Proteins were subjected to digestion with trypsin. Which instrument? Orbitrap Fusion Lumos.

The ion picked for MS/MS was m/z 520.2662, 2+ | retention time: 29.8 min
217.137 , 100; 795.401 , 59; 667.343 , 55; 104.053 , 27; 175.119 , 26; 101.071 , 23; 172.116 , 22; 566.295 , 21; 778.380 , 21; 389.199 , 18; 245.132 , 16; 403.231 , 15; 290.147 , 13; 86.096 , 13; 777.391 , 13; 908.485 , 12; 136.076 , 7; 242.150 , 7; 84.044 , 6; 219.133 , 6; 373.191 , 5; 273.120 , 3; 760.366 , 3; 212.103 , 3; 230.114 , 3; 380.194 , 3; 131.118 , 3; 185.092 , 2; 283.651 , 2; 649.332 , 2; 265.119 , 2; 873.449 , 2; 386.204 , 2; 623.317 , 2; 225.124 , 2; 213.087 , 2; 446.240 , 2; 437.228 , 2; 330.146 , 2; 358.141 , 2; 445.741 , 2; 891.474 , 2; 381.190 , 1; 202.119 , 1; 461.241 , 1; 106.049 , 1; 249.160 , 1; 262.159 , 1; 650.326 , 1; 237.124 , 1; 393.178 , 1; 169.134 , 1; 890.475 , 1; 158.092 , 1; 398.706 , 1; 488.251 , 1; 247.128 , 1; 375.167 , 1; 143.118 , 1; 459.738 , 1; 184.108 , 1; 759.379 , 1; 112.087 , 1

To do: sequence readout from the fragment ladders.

Precursor m/z = 520.2662, charge = 2+, neutral mass = 1038.518 Da.

The y series is read from the C-terminus and starts from water plus a proton (19.018):
y1 175.119: +156.101 = R
y2 290.147: +115.028 = D
y3 403.231: +113.084 = L/I
y4 566.295: +163.064 = Y
y5 667.343: +101.048 = T
y6 795.401: +128.058 = Q
y7 908.485: +113.084 = L/I
How far from the last y ion to MH+? 131.04 = M

We read the b series from the N-terminus, starting from a proton (1.007):
b2 245.132: +244.125 = possibly F + P, or L/I + M (order not shown)
b3 373.191: +128.059 = Q

The assignment is MLQTYIDR, and calculation gives its mass as 1038.517 Da. Note that the steps do not separate L from I.

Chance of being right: 99%
Labelled peaks: 217.137 -> a2; 795.401 -> y6; 667.343 -> y5; 104.053 -> imm(M); 175.119 -> y1; 101.071 -> imm(Q); 566.295 -> y4; 778.380 -> y6-17; 389.199 -> y6-18^2+; 245.132 -> b2; 403.231 -> y3; 290.147 -> y2; 86.096 -> imm(L/I); 777.391 -> y6-18; 908.485 -> y7; 136.076 -> imm(Y); 242.150 -> internal-LQ; 84.044 -> imm(Q-17); 373.191 -> b3; 273.120 -> y2-17; 212.103 -> internal-QT-18; 230.114 -> internal-QT; 283.651 -> y4^2+; 649.332 -> y5-18; 265.119 -> internal-TY; 386.204 -> y3-17; 446.240 -> y7-18^2+ 13C; 445.741 -> y7-18^2+; 202.119 -> internal-QT-28; 237.124 -> internal-TY-28; 393.178 -> internal-QTY; 890.475 -> y7-18; 158.092 -> y1-17; 375.167 -> internal-QTY-18; 112.087 -> imm(R-17)